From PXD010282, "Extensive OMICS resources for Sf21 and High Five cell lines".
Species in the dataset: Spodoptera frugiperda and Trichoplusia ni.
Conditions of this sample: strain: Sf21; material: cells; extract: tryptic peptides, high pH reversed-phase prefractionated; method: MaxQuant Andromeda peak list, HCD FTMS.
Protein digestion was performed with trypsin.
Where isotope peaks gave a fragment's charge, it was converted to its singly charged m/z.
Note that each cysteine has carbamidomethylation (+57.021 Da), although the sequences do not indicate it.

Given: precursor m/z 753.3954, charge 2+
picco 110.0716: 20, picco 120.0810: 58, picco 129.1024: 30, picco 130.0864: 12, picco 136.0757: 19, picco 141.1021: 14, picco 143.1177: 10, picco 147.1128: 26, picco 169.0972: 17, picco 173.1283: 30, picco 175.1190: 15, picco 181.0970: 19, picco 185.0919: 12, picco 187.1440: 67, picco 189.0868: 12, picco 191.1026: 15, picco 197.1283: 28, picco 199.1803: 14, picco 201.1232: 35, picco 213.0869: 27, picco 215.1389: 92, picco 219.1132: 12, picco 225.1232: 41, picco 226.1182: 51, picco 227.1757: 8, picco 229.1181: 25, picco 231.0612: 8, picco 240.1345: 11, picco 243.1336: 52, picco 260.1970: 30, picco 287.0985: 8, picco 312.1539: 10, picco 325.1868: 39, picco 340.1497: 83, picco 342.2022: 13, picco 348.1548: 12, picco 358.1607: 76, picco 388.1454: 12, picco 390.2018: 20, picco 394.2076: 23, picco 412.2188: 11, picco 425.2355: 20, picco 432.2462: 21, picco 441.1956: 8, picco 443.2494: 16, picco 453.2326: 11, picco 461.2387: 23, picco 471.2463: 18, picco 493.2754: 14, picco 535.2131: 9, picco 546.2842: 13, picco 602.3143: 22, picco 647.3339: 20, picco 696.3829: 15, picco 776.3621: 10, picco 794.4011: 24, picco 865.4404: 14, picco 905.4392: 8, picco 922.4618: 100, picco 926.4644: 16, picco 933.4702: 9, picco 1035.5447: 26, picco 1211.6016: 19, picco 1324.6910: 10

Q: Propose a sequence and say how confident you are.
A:
1. ELDLIGAFTNGDIK: firm

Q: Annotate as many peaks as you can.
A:
| m/z | ion |
|---|---|
| 922.4618 | y9+ |
| 215.1389 | a2+ |
| 340.1497 | b3-H2O+ |
| 358.1607 | b3+ |
| 120.0810 | imm F |
| 243.1336 | b2+ |
| 225.1232 | b2-H2O+ |
| 201.1232 | LD-CO internal |
| 260.1970 | y2+ |
| 129.1024 | y1-H2O+ |
| 147.1128 | y1+ |
| 1035.5447 | y10+ |
| 229.1181 | LD internal |
| 794.4011 | y7+ |
| 432.2462 | y4+ |
| 647.3339 | y6+ |
| 471.2463 | b4+ |
| 443.2494 | a4+ |
| 865.4404 | y8+ |
| 199.1803 | LI-CO internal |
| 546.2842 | y5+ |
| 342.2022 | LDL internal |
| 388.1454 | TNGD internal |
| 130.0864 | y1-NH3+ |
| 219.1132 | AF internal |
| 453.2326 | b4-H2O+ |
| 227.1757 | LI internal |
| 905.4392 | y9-NH3+ |
| 287.0985 | NGD internal |

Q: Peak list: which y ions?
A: y1, y2, y4, y5, y6, y7, y8, y9 and y10.

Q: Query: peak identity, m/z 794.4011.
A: The peak at m/z 794.4011 comes from y7+, that is, the last 7 residues (FTNGDIK), charge 1+.

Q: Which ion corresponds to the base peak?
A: The ion observed at m/z 922.4618 is y9+. It represents the last 9 residues (GAFTNGDIK), charge 1+.

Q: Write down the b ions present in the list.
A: b2, b3 and b4.